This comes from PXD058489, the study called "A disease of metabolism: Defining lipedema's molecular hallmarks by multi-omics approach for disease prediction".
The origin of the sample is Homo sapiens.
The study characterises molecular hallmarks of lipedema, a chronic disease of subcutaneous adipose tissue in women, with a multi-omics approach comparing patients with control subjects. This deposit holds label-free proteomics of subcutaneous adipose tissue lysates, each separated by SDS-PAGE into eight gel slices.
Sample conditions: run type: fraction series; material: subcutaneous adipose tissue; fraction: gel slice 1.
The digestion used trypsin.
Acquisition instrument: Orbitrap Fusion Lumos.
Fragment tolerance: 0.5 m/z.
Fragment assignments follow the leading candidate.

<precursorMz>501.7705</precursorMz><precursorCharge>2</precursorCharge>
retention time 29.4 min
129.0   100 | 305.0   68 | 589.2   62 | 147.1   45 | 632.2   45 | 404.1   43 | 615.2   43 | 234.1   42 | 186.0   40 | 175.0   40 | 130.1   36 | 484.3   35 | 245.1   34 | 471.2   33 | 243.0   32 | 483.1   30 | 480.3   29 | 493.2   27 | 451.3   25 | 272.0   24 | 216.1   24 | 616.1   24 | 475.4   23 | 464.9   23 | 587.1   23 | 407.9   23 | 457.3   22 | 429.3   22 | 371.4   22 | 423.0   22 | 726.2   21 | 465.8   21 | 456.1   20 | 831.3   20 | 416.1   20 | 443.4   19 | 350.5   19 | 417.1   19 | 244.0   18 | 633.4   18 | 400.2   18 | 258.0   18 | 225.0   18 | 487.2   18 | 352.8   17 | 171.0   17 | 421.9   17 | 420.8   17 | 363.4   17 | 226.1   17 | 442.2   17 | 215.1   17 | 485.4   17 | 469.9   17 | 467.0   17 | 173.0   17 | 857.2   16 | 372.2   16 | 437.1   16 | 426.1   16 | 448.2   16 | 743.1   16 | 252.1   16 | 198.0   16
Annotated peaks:
y1 +K: 147.1
y2 +S: 234.1
y3 +A: 305.0
y4 +V: 404.1
y6 +GK(+43.01): 632.2
b3 +GAG: 186.0
b4 +G: 243.0
b4-18: 225.0
a4: 215.1
b2 or y1-18: 129.0
y6 13C: 633.4
Potential peptides: {"GAGGQGK(+43.01)VASK": "90%"}
Molecular formula: C40H71N15O15 | Calculated monoisotopic mass: 1001.5254 Da | Bond coverage: 7 of 10 | Protein's organism: Homo sapiens | Residues whose order the peaks leave open: G1-G3, G6-K7